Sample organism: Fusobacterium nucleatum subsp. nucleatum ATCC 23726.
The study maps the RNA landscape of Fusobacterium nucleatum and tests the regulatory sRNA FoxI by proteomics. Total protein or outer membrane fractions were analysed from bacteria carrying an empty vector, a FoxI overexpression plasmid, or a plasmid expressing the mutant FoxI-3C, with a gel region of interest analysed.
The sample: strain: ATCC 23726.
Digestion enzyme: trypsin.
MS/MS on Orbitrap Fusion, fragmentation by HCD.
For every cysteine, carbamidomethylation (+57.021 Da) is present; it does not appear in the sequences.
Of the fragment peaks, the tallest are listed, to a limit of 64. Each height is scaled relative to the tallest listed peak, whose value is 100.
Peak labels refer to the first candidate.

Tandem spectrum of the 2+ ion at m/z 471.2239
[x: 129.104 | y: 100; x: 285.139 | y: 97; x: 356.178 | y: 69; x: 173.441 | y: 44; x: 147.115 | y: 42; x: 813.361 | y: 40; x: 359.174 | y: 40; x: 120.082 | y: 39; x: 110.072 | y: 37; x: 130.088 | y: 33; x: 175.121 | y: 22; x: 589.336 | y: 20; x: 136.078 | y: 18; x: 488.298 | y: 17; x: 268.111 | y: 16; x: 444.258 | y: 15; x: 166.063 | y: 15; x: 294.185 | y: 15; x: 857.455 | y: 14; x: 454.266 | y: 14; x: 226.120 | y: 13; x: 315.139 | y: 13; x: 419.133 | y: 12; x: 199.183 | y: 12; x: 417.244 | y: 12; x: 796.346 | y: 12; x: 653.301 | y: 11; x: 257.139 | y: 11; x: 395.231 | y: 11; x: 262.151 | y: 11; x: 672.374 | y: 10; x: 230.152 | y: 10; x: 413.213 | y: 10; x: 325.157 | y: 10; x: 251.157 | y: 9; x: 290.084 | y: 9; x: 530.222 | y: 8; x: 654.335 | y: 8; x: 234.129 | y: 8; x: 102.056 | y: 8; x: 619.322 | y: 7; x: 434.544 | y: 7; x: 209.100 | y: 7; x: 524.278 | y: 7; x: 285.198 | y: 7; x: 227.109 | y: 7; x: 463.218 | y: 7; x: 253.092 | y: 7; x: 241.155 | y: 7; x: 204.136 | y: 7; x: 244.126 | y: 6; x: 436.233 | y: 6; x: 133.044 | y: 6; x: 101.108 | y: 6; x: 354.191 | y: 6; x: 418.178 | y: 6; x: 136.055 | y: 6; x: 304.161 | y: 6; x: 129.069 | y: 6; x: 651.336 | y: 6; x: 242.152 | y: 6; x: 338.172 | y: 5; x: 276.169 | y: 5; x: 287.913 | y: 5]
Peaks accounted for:
  147.115 y1
  294.185 y2
  395.231 y3
  524.278 y4
  653.301 y5
  813.361 y6
  418.178 b3
  129.104 y1-H2O
  130.088 y1-NH3
  101.108 a1
  102.056 E immonium
  120.082 F immonium
  133.044 C(cam) immonium
Peptide: KCEETFK
How sure: high
Could also be: nothing close
Modified residues: only the fixed ones
Elemental formula: C40H64N10O14S
Calculated mass: 940.4324 Da
Precursor error: +0.9 ppm
Matched intensity: 30%
Protein match: DUF1858 domain-containing protein (HMPREF0397_1696, D5RER1)
Precursor neutral mass: 940.433 Da
Residues whose order the peaks leave open: none